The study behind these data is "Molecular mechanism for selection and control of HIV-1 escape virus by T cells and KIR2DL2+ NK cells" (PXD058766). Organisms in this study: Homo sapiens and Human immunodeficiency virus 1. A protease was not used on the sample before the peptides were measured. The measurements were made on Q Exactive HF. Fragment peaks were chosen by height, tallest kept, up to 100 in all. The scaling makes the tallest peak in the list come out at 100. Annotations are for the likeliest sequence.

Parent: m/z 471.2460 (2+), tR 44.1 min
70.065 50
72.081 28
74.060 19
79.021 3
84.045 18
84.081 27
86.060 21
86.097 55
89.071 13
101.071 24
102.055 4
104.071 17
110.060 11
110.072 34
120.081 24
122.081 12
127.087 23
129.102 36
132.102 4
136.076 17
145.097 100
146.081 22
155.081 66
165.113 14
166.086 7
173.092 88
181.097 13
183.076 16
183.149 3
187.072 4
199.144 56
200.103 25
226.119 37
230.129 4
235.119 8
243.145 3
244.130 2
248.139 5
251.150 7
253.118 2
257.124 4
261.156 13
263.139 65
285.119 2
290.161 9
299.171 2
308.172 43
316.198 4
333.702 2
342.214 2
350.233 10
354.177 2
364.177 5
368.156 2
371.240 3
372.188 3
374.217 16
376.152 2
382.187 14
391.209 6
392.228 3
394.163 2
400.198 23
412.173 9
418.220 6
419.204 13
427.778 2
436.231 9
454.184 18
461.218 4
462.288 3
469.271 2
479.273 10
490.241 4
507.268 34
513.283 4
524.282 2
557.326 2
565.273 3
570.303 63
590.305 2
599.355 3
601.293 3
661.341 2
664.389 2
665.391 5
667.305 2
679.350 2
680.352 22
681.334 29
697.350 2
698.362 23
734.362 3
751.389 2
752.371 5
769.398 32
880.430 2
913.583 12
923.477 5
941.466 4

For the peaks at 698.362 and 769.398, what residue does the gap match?
Peak-to-peak difference 71.036; matches alanine (A), residue mass 71.037.

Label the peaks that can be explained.
166.086 y1 +F, 263.139 y2 +P, 400.198 y3 +H, 513.283 y4 +L, 570.303 y5 +G, 698.362 y6 +Q, 769.398 y7 +A, 173.092 b2 +AT, 244.130 b3 +A, 372.188 b4 +Q, 679.350 b7 +GLH, 382.187 y3-H2O, 681.334 y6-NH3, 752.371 y7-NH3, 155.081 b2-H2O, 226.119 b3-H2O, 354.177 b4-H2O, 524.282 b6-H2O, 661.341 b7-H2O, 145.097 a2, 200.103 internal AQ, 235.119 internal HP, 251.150 internal LH, 257.124 internal AQG, 299.171 internal QGL, 308.172 internal GLH, 436.231 internal QGLH, 70.065 immonium P, 74.060 immonium T, 84.045 immonium Q-NH3, 86.097 immonium L/I, 101.071 immonium Q, 110.072 immonium H, 120.081 immonium F

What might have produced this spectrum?
ATAQGLHPF, almost certain